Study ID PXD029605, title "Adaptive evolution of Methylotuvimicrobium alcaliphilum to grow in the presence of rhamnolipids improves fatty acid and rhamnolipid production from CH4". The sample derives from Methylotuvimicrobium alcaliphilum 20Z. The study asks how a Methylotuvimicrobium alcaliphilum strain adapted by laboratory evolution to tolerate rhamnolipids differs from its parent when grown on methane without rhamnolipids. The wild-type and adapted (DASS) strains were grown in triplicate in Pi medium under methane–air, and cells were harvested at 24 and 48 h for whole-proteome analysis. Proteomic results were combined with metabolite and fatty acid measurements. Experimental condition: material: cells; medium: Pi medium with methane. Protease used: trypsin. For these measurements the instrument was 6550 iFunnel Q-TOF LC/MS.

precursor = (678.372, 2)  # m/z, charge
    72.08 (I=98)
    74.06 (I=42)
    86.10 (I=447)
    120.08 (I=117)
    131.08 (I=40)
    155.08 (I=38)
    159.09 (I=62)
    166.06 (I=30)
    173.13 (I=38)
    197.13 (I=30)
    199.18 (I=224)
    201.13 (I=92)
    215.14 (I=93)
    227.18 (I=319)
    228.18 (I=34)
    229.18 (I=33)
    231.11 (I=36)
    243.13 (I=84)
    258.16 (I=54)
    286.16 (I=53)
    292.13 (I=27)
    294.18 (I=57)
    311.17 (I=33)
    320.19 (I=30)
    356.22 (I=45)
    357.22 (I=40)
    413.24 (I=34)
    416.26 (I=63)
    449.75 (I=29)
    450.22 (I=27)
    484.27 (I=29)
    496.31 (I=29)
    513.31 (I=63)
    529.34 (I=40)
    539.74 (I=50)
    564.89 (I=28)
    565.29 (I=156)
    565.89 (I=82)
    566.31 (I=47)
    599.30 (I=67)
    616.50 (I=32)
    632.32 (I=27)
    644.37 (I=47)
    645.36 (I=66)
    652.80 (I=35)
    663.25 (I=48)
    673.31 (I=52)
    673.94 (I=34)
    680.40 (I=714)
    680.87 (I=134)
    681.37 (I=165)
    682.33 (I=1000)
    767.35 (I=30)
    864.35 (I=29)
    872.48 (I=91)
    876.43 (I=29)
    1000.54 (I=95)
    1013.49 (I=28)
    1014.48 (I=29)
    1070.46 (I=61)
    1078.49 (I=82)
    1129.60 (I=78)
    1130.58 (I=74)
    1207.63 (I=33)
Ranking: {"LLEGADLDLAVAR": 0.90}
Matched intensity: 31%
Bond coverage: 8 of 12
From protein: DnaK-related protein (MEALZ_1128, G4STZ6)
Taxon: Methylotuvimicrobium alcaliphilum
Order not shown by the fragments: A10-R13
Peak labels:
72.08: V immonium
86.10: L/I immonium
199.18: a2
227.18: b2
356.22: b3
413.24: b4
416.26: y4
484.27: b5
529.34: y5
565.29: y11(2+)
599.30: b6
644.37: y6
872.48: y8
1000.54: y10
1129.60: y11